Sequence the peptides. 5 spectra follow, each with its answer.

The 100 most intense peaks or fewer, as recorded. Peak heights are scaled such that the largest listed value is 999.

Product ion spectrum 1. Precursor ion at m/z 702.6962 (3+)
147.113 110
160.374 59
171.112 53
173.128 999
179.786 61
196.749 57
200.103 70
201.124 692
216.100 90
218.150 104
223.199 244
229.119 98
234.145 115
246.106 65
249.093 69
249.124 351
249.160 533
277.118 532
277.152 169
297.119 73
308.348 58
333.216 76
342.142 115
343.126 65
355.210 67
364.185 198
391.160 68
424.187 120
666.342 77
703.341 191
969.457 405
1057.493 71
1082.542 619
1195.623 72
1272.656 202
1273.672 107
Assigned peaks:
y1 +K 147.113
y2 +S 234.145
y3 +V 333.216
y6 +FAD 666.342
y12 1272.656
b2 +TV 201.124
b3 +Y 364.185
a2 173.128
Assignment: TVYILDEPTTGLHFADVSK (prob. 0.90)
Error: -0.6 ppm
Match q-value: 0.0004
Protein: UvrABC system protein A (uvrA, A0A060HFE5)
Stretches of unproven order: T1-V2, I4-E7, P8-H13, F14-D16

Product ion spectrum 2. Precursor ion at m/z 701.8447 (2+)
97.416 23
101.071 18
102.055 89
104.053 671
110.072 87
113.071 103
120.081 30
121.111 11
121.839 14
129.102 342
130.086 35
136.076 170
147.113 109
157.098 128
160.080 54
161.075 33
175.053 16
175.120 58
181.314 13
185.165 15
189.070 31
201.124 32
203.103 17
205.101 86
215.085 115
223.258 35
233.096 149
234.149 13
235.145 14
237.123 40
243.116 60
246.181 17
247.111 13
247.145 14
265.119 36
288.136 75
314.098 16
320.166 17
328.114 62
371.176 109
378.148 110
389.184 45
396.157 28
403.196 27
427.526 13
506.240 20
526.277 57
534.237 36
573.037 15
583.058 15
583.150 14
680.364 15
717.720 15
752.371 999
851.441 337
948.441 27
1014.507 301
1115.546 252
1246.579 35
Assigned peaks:
y1 +R 175.120
y4 +FGF 526.277
y6 +PE 752.371
y7 +V 851.441
y8 +Y 1014.507
y9 +T 1115.546
y10 +M 1246.579
b2 +GV 157.098
b3 +M 288.136
b4 +T 389.184
b4-H2O 371.176
b5-H2O 534.237
a2 129.102
internal MT-CO 205.101
internal MT-H2O 215.085
internal MT 233.096
internal TY-CO 237.123
internal TY 265.119
internal MTY-H2O 378.148
internal MTY 396.157
imm E 102.055
imm M 104.053
imm F 120.081
imm Y 136.076
Assignment: GVMTYVPEFGFR (prob. 0.99)
Error: -0.2 ppm
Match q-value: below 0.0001
Protein: Nitrogen regulatory protein P-II (NVIE_003920, A0A060HGW1)
Stretches of unproven order: G1-V2, P7-E8, F9-F11

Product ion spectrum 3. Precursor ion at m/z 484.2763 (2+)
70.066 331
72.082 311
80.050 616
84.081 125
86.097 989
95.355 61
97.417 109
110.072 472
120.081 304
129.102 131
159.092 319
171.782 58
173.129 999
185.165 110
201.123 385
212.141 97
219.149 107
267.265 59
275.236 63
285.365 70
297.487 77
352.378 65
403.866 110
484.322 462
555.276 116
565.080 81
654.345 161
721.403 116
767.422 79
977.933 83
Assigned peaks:
y5 555.276
y6 +V 654.345
y7 +I 767.422
b2 +SI 201.123
y1-H2O 129.102
a2 173.129
imm V 72.082
imm K-NH3 84.081
imm L/I 86.097
imm F 120.081
Assignment: SIIVSSFSK (prob. 0.90)
Error: -0.6 ppm
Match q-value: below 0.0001
Protein: Aminotransferase (aspC, A0A060HHE7)
Stretches of unproven order: S1-I2, S5-K9

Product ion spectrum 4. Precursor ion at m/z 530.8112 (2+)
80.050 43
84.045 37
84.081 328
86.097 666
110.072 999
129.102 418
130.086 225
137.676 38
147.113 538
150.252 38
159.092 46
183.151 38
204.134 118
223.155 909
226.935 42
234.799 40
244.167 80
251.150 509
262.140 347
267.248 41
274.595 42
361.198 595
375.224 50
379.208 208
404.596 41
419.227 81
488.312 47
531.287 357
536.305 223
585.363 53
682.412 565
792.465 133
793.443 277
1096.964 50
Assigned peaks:
y1 +K 147.113
y2 +D 262.140
y3 +L 375.224
y4 +L 488.312
y5 +P 585.363
y6 +P 682.412
b2 +HI 251.150
b3 +Q 379.208
y1-H2O 129.102
y1-NH3 130.086
y7-H2O 792.465
y7-NH3 793.443
b3-H2O 361.198
a2 223.155
internal PPLLD 536.305
imm Q-NH3 84.045
imm K-NH3 84.081
imm L/I 86.097
imm H 110.072
Assignment: HIQPPLLDK (prob. 0.99)
Error: +0.2 ppm
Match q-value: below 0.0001
Protein: Putative Mg-chelatase subunit (NVIE_008220, A0A060HIB4)
Stretches of unproven order: H1-I2

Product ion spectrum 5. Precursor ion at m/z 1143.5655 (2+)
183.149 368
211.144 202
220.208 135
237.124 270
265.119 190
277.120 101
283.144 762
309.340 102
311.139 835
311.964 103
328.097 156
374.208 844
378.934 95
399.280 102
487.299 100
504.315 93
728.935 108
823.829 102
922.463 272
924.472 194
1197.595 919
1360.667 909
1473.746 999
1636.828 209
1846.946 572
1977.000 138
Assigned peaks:
y10 1197.595
y11 +Y 1360.667
y12 +L 1473.746
y13 +Y 1636.828
y15 +PL 1846.946
b2 +YF 311.139
a2 283.144
internal PL-CO 183.149
internal PL 211.144
internal FE 277.120
internal PLY 374.208
Assignment: YFEPLYLYAEYLKTESEK (prob. 0.90)
Error: +0.9 ppm
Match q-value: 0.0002
Protein: Putative transcriptional regulator (NVIE_001130, A0A060HFZ8)
Stretches of unproven order: Y1-F2, P4-L5, A9-K18

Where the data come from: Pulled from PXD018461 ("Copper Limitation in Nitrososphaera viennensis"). Biological source: Nitrososphaera viennensis EN76. Proteins were subjected to digestion with trypsin. The peptides were measured on Q Exactive Plus. Fragments with a clear isotope pattern were recalculated as singly charged ions.